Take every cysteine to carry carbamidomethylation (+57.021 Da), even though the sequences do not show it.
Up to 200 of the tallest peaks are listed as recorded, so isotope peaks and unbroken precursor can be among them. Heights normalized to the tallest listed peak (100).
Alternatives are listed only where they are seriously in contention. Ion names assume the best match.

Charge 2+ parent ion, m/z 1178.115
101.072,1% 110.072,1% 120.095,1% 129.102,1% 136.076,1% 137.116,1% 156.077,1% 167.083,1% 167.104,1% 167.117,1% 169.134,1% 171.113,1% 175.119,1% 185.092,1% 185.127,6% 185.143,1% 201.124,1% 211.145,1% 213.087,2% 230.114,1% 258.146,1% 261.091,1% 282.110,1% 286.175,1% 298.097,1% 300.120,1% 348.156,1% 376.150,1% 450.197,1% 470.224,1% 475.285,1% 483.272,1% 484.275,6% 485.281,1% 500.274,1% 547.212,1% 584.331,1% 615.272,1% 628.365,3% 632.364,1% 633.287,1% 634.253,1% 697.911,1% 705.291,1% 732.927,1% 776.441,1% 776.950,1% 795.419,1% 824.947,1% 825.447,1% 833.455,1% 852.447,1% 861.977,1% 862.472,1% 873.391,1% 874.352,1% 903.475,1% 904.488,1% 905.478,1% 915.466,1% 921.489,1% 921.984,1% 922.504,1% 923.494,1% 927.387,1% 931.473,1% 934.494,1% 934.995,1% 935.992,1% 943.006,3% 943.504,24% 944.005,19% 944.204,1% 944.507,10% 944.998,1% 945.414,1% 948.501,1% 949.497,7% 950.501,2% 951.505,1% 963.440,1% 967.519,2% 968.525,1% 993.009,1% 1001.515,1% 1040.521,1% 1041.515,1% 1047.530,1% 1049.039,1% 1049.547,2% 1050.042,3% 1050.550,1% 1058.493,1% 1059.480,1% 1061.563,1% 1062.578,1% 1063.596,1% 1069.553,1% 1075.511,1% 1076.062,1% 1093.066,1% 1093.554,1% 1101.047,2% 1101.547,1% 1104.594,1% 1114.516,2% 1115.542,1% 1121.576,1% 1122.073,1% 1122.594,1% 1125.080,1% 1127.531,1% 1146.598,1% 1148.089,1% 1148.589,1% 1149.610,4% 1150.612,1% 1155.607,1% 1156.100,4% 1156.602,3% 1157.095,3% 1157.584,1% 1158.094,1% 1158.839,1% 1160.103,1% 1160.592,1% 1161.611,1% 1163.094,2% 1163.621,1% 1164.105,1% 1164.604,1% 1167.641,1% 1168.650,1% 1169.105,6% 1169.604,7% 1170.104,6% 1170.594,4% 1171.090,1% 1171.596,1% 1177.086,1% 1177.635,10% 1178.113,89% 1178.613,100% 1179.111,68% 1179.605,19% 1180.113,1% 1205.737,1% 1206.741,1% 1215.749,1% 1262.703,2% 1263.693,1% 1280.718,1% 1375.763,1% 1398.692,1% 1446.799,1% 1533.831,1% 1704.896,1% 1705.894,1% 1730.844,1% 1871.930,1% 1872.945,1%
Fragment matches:
185.127	y1
286.175	y2
484.275	y4
967.519	y8
1167.641	y10
1280.718	y11
732.927	y13^2+
776.441	y14^2+
833.455	y15^2+
861.977	y16^2+
943.504	y17^2+
1049.547	y19^2+
1093.066	y20^2+
1121.576	y21^2+
171.113	b2
258.146	b3
470.224	b5
633.287	b6
1075.511	b11
1871.930	b18
167.117	y1-H2O
852.447	y7-H2O
1262.703	y11-H2O
824.947	y15-NH3^2+
934.494	y17-H2O^2+
934.995	y17-NH3^2+
615.272	b6-H2O
874.352	b9-NH3
1058.493	b11-NH3
1169.105	precursor-H2O^2+
1178.113	precursor^2+
167.083	int(SP-H2O)
185.092	int(SP)
201.124	int(LS)
211.145	int(LP)
213.087	int(PD)
282.110	int(SPD-H2O)
300.120	int(SPD)
376.150	int(PDY)
547.212	int(PDYGN)
136.076	Y immonium
485.281	y4 isotope
825.447	y15-NH3^2+ isotope
862.472	y16^2+ isotope
944.005	y17^2+ isotope
944.507	y17^2+ 2nd isotope
968.525	y8 isotope
1050.042	y19^2+ isotope
1050.550	y19^2+ 2nd isotope
1122.073	y21^2+ isotope
1168.650	y10 isotope
1169.604	precursor-H2O^2+ isotope
1170.104	precursor-H2O^2+ 2nd isotope
1178.613	precursor^2+ isotope
1179.111	precursor^2+ 2nd isotope
1179.605	precursor^2+ 3rd isotope
1872.945	b18 isotope
Hits:
* LGSPDYGNSALLSLPGYR(+10)PTTR(+10) (0.99)
Molecular formula: C91[13C]12H163N21[15N]8O33; Theoretical neutral mass: 2354.2133 Da; Share of listed intensity explained: 80%; From protein: Nuclear mitotic apparatus protein 1 (NUMA1, Q14980); Residues: 1860-1881; Neutral mass: 2354.215 Da; Order not shown by the fragments: P4-D5, A10-L11, S13-L14, P15-R18, P19-T20

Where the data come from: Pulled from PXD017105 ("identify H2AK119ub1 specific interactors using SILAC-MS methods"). The sample was taken from Homo sapiens. Experimental condition: strain: HEK293T; material: nuclear extract pull-down; extract: mononucleosome pull-down, in-gel digest; bait: H2AK119ub1 mononucleosome and unmodified H2A mononucleosome mixed. Protease used: trypsin. Precursors were fragmented using HCD; instrument: Q Exactive.